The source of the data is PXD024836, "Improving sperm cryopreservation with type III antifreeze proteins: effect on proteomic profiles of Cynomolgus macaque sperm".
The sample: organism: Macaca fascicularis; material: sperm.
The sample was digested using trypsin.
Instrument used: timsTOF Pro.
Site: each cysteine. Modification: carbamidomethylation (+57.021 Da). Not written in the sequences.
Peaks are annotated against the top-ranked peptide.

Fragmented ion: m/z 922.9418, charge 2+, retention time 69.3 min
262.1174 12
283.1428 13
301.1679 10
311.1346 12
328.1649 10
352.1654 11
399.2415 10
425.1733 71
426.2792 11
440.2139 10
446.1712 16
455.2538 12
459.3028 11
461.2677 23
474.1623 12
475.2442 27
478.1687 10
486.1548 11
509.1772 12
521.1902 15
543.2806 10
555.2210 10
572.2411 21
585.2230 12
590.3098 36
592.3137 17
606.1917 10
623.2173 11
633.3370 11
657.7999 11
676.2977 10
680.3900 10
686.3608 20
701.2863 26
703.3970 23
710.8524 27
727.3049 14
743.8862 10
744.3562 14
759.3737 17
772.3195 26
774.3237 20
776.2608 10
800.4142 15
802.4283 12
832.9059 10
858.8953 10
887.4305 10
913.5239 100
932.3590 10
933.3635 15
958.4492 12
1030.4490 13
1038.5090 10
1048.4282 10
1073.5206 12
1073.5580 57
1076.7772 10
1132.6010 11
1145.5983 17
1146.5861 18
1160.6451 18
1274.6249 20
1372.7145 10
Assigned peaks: 461.2677 [y4], 590.3098 [y5 +E], 703.3970 [y6 +L], 913.5239 [y8 +PL], 1073.5580 [y9 +C], 710.8524 [y12^2 +FEA], 311.1346 [b2 +YF], 425.1733 [b3 +N], 572.2411 [b4 +F], 701.2863 [b5 +E], 772.3195 [b6 +A], 932.3590 [b7 +C], 686.3608 [y6-NH3], 759.3737 [y13-NH3^2], 832.9059 [y14-NH3^2], 555.2210 [b4-NH3], 283.1428 [a2], 680.3900 [int. PLLENI]
Proposed sequence: YFNFEACPLLENISK (prob. 99%)
Mods: only the fixed ones
Precursor mass error: -6.7 ppm
Bonds covered: 9 of 14
Peptide ends: one end was not made by the enzyme
Order not shown by the fragments: Y1-F2, P8-L9, N12-K15